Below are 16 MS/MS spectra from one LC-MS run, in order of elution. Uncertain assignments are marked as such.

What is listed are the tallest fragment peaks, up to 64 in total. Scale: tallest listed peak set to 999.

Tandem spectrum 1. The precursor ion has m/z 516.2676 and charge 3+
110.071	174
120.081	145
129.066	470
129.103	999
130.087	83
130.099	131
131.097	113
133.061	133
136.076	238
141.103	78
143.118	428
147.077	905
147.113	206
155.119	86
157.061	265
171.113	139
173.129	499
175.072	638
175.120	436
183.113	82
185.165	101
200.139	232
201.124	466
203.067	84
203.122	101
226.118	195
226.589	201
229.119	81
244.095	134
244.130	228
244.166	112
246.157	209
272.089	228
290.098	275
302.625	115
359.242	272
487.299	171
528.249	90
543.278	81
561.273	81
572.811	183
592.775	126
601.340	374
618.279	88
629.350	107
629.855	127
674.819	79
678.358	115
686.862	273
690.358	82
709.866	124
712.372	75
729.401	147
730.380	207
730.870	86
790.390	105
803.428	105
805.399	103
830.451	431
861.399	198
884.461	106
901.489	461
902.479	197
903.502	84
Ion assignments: 110.071 imm. H, 120.081 imm. F, 129.103 y1-H2O+, 130.087 y1-NH3+, 147.077 a2+, 147.113 y1+, 157.061 b2-H2O+, 175.072 b2+, 572.811 y10++, 686.862 y12++, 730.380 y13++
Sequences that fit: {"SSLDFEEAGHTLLK": "about even, 60%", "another sequence or form": "about even, 40%"}
Precursor neutral mass: 1545.781 Da

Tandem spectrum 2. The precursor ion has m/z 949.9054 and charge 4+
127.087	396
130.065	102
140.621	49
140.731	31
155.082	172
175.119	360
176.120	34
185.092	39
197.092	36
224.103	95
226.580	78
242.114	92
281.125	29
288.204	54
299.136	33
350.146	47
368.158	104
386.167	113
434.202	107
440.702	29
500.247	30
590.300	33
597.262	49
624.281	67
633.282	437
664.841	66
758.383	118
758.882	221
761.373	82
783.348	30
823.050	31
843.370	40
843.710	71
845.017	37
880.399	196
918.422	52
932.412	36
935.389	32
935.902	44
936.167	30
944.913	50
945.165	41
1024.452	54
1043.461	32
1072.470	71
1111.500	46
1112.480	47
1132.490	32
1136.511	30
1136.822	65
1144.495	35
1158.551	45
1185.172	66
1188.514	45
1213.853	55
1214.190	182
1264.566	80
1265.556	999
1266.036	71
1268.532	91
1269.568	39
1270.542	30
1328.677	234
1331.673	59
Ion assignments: none made
Sequences that fit: no reliable match
Precursor neutral mass: 3795.592 Da

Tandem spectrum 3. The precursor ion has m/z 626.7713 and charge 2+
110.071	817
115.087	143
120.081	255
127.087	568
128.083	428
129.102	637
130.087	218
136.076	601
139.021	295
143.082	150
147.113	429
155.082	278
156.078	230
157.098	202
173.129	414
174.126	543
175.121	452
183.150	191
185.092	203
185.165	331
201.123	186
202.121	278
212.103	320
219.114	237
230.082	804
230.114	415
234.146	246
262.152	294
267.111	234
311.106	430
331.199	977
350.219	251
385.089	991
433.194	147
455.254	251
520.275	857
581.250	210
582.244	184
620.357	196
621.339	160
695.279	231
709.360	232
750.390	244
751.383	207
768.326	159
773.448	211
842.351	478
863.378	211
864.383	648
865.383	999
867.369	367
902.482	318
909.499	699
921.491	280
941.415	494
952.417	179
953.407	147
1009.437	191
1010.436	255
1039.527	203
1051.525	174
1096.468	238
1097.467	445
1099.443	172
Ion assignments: none made
Sequences that fit: unknown
Precursor neutral mass: 1251.528 Da

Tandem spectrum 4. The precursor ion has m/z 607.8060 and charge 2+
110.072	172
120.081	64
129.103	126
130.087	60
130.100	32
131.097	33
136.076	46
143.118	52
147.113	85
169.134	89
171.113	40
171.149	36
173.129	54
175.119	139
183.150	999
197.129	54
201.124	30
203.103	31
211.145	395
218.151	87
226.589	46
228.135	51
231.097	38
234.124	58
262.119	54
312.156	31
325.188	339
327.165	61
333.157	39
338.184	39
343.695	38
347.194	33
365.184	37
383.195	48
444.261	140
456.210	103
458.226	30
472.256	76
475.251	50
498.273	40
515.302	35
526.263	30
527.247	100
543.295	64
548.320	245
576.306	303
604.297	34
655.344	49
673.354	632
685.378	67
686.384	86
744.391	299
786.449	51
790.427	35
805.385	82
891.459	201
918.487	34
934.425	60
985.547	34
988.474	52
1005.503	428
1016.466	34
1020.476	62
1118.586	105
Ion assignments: 110.072 imm. H, 136.076 imm. Y, 175.119 y1+, 197.129 a2+, 312.156 b3+, 338.184 y2+, 365.184 b4-H2O+, 383.195 b4+, 548.320 y4+, 685.378 y5+
Sequences that fit: {"(pyro)-QLSAM(ox)HPIYR": "highly likely, 90%"}
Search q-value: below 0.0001
Precursor neutral mass: 1213.597 Da

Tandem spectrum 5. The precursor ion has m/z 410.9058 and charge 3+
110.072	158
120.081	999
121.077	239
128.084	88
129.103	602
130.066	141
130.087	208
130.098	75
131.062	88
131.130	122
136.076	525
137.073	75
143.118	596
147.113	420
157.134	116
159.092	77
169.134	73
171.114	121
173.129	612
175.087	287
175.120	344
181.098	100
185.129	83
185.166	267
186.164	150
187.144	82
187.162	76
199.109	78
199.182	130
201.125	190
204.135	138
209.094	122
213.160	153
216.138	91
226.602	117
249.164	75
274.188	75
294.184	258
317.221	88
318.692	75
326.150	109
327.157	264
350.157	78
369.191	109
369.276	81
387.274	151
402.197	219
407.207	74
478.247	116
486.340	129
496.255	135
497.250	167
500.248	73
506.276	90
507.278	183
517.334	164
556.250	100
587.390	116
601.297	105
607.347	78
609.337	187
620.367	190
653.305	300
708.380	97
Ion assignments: 120.081 imm. F, 175.120 y1+, 274.188 y2+, 369.191 b3+, 387.274 y3+, 486.340 y4+, 497.250 b4+, 587.390 y5+
Sequences that fit: {"RPDQFTVLVR": "highly likely, 95%"}
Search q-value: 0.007
Precursor neutral mass: 1229.696 Da

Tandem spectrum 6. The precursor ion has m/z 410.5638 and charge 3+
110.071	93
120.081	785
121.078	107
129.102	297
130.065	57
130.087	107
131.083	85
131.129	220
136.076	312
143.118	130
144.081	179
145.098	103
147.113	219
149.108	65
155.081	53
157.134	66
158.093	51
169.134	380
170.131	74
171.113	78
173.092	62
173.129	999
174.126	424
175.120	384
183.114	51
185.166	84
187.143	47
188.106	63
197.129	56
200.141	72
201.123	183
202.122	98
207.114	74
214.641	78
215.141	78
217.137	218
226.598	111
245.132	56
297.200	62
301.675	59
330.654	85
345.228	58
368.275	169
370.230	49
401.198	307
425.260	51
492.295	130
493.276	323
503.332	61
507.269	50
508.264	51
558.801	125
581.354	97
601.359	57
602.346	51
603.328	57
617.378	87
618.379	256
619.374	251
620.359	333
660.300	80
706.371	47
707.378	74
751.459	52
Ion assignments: 158.093 y1-NH3+, 175.120 y1+, 214.641 y3++, 217.137 a2+, 245.132 b2+, 493.276 y8++, 558.801 y9++
Sequences that fit: {"LMSLELDRPR": "about even, 45%", "another sequence or form": "about even, 55%"}
Precursor neutral mass: 1228.670 Da

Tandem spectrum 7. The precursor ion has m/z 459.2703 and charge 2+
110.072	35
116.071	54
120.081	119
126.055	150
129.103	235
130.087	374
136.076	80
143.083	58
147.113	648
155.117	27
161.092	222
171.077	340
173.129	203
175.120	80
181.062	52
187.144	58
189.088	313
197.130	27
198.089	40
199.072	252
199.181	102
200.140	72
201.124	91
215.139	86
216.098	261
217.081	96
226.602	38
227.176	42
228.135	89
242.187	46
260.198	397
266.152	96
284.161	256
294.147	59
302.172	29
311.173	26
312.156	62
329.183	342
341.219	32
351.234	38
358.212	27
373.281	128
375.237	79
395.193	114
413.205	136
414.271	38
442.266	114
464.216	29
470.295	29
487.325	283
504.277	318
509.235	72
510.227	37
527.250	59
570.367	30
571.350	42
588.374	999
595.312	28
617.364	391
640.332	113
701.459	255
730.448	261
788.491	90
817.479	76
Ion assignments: 129.103 y1-H2O+, 130.087 y1-NH3+, 147.113 y1+, 173.129 int(SI-CO), 187.144 int(IT-CO), 189.088 a2+, 197.130 int(IT-H2O), 198.089 int(TN-H2O), 199.072 b2-H2O+, 199.181 int(II-CO), 200.140 int(NI-CO), 201.124 int(SI), 215.139 int(IT), 216.098 int(TN), 217.081 b2+, 227.176 int(II), 228.135 int(NI), 242.187 y2-H2O+, 260.198 y2+, 302.172 a3+, 311.173 int(ITN-H2O), 312.156 b3-H2O+, 329.183 int(ITN), 341.219 int(NII), 351.234 y6++, 373.281 y3+, 413.205 b4-H2O+, 442.266 int(ITNI), 470.295 y4-NH3+, 487.325 y4+, 527.250 b5-H2O+, 570.367 y5-H2O+, 571.350 y5-NH3+, 588.374 y5+, 640.332 b6-H2O+, 701.459 y6+, 788.491 y7+
Sequences that fit: {"ESITNIIK": "almost certain, 99%"}
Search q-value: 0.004
Precursor neutral mass: 916.526 Da

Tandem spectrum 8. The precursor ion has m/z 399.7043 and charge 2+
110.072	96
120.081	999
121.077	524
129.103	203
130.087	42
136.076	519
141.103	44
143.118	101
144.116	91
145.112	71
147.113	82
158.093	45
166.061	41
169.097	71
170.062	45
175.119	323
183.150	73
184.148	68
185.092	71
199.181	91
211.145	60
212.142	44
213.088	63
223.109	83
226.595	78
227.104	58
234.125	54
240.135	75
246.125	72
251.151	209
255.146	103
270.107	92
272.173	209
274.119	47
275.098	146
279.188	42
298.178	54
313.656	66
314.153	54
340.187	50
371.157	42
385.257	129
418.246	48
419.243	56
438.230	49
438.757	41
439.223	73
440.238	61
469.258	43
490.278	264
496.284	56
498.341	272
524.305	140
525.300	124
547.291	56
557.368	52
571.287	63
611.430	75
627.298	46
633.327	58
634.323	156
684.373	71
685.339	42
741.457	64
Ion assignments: none made
Sequences that fit: none found
Precursor neutral mass: 797.394 Da

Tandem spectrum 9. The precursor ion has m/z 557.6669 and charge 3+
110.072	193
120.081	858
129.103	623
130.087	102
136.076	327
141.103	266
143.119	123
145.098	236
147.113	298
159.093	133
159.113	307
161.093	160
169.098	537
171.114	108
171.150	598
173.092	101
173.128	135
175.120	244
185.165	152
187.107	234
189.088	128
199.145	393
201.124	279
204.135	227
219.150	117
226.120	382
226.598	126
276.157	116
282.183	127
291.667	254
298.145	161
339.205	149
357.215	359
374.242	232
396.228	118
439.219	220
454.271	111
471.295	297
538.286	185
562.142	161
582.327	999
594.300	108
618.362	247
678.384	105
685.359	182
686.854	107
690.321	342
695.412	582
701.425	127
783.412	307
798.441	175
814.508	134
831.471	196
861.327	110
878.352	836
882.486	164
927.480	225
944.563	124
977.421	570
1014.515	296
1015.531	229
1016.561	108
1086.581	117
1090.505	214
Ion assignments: 129.103 y1-H2O+, 130.087 y1-NH3+, 147.113 y1+, 159.113 y3++, 187.107 y2-NH3+, 204.135 y2+, 357.215 y4-NH3+, 374.242 y4+, 454.271 y5-NH3+, 471.295 y5+
Sequences that fit: {"KETRIVGVLGM(ox)PGIGK": "about even, 55%", "another sequence or form": "about even, 45%"}
Precursor neutral mass: 1669.979 Da

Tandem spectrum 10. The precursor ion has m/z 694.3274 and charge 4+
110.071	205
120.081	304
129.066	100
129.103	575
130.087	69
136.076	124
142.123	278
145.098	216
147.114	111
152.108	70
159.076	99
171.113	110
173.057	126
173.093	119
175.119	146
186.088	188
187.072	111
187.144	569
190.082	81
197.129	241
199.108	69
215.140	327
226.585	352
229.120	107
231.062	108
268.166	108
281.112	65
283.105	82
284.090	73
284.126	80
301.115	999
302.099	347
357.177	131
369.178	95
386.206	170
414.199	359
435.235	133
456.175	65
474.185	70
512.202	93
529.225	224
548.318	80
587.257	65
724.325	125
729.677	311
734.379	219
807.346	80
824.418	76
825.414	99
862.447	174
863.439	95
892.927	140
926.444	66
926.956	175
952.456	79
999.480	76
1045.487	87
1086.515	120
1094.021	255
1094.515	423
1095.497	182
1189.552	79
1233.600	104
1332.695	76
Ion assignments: none made
Sequences that fit: no peptide assigned
Precursor neutral mass: 2773.280 Da

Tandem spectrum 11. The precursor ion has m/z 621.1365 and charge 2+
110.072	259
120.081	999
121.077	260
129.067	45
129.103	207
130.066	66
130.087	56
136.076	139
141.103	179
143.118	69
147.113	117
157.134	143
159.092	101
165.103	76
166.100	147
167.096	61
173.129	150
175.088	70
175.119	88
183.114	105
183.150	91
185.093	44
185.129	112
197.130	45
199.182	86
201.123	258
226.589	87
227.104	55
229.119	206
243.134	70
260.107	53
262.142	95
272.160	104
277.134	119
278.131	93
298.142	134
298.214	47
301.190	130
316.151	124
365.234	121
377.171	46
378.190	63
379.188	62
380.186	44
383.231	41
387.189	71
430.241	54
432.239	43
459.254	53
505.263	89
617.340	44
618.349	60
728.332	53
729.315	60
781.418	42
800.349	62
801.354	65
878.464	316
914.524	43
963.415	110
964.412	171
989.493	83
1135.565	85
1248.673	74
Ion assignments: none made
Sequences that fit: none found
Precursor neutral mass: 1240.258 Da
Seems to contain ions of: LDSLALLEQPYIKDDK [z=3] - 147.113 y1+, 229.119 b2+, 316.151 b3+, 505.263 y4+, 618.349 y5+, 878.464 y7+, 1135.565 y9+

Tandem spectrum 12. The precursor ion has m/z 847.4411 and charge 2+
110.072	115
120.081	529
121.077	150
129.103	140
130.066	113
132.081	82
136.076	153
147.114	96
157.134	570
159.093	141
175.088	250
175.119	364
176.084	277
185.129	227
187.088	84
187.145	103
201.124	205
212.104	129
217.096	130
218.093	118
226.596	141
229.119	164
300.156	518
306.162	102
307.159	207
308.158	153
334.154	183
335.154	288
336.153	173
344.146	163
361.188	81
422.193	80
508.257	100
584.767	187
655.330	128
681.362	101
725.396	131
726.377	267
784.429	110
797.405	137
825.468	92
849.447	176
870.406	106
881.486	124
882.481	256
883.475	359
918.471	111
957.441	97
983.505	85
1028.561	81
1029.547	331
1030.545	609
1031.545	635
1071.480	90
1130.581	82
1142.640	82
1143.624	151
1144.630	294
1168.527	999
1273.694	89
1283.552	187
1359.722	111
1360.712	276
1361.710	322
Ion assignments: none made
Sequences that fit: unidentified
Precursor neutral mass: 1692.868 Da

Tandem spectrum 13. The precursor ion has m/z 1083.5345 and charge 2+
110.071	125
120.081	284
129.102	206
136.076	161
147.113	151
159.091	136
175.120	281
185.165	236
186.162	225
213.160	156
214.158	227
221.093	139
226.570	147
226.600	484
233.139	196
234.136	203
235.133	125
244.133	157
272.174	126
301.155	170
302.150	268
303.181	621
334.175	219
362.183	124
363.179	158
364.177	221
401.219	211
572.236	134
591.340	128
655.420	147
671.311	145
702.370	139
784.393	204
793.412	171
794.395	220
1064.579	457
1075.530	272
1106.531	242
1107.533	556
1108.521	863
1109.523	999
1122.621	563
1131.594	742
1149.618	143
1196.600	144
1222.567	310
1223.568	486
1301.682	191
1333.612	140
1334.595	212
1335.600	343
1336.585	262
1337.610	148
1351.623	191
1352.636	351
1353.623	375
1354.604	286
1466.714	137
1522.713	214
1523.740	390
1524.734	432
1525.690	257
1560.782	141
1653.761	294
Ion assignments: none made
Sequences that fit: no reliable match
Precursor neutral mass: 2165.054 Da

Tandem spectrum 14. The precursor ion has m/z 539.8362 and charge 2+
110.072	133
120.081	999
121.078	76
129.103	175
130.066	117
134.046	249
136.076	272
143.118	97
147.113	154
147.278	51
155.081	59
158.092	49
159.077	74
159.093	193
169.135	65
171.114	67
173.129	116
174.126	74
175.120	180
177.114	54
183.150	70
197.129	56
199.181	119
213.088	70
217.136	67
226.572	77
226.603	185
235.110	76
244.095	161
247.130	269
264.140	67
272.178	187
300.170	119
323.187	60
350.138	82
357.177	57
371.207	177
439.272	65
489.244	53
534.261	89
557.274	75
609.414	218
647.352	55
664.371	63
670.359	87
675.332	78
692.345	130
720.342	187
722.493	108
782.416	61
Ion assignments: none made
Sequences that fit: unknown
Precursor neutral mass: 1077.658 Da

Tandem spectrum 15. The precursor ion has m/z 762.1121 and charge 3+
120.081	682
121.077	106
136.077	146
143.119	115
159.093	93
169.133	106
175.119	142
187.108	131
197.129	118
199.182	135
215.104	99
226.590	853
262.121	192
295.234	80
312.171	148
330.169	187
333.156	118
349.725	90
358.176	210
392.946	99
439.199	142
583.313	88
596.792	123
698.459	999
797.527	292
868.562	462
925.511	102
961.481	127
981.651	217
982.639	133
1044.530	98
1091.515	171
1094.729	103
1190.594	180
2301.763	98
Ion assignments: 120.081 imm. F, 169.133 int(VP-CO), 175.119 y1+, 187.108 int(DV-CO), 197.129 int(VP), 215.104 int(DV), 262.121 b2+, 330.169 int(TLD), 333.156 b3+, 698.459 y6+, 797.527 y7+, 868.562 y8+, 981.651 y9+, 1091.515 b10+, 1094.729 y10+, 1190.594 b11+
Sequences that fit: {"FNAMQAVTLDVLLAVPVLLTR": "highly likely, 90%"}
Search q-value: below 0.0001
Precursor neutral mass: 2283.314 Da

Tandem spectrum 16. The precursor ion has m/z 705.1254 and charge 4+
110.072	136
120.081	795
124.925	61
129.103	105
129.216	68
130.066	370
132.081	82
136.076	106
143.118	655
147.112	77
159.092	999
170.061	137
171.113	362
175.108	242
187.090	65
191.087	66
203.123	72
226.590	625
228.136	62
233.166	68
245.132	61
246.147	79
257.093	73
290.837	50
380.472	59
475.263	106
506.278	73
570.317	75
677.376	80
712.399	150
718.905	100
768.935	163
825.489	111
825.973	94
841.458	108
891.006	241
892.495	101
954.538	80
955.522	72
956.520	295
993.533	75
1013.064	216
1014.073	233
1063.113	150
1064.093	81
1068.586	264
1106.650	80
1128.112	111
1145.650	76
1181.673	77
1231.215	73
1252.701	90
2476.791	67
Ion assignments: 110.072 imm. H, 120.081 imm. F, 129.103 y1-H2O+, 136.076 imm. Y, 147.112 y1+, 159.092 imm. W, 475.263 y12+++, 712.399 y12++, 768.935 y13++, 825.489 y14++, 891.006 y15++, 956.520 y16++, 1013.064 y17++, 1128.112 y19++
Sequences that fit: {"WSASMMVLMMILHVFRVYLTGGFK": "highly likely, 90%"}
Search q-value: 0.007
Precursor neutral mass: 2816.472 Da
Likely interfering peptide: AVGVTHYLLGGIATTWAFFLARIIAVG [z=4] - 171.113 b2+, 175.108 y2+, 228.136 b3+, 841.458 b8+, 954.538 b9+, 1068.586 b11+, 1181.673 b12+, 1252.701 b13+

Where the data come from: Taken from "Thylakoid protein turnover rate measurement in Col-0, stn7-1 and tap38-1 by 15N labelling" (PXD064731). Sample from Arabidopsis thaliana. The sample: strain: Col-0; genotype: wild type; treatment: 15N metabolic labelling. Proteins were proteolysed with trypsin. Instrument: Orbitrap Exploris 240 (fragmentation by HCD).